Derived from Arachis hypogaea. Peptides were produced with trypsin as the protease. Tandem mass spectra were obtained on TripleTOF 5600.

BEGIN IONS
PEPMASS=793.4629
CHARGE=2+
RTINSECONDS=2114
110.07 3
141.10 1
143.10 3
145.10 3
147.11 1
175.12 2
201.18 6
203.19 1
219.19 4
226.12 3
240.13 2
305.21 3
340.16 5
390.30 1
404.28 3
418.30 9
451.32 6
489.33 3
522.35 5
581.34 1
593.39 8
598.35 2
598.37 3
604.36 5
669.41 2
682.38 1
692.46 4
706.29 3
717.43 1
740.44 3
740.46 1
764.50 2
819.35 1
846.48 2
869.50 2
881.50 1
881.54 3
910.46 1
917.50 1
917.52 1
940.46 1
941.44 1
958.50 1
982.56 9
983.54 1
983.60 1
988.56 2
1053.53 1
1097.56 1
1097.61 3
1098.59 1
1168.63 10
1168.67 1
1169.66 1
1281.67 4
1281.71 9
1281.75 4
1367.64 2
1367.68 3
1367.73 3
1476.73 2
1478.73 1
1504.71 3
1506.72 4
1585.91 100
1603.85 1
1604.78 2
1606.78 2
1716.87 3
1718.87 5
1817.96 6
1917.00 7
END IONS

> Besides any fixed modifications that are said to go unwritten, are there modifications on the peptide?
Yes. Present: an iTRAQ 8-plex tag on the N-terminus.

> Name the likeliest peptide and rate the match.
(itraq8)-LADLEAAPAALAR
Match confidence: 99%
Also possible: n/a

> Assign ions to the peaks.
y(1) (175.12), intact tag (305.21), a(1) (390.30), b(1) (418.30), b(2) (489.33), y(6)-17 (581.34), y(6) (598.37), b(3) (604.36), y(7) (669.41), b(4) (717.43), y(8) (740.44), b(5) (846.48), y(9) (869.50), b(6) (917.52), y(10) (982.56), b(7) (988.56), y(11) (1097.61), y(12) (1168.63)

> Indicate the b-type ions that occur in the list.
b1, b2, b3, b4, b5, b6 and b7.

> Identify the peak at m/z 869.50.
At m/z 869.50: y(9), corresponding to the last 9 residues (EAAPAALAR), charge 1+.

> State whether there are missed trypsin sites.
Count: 0.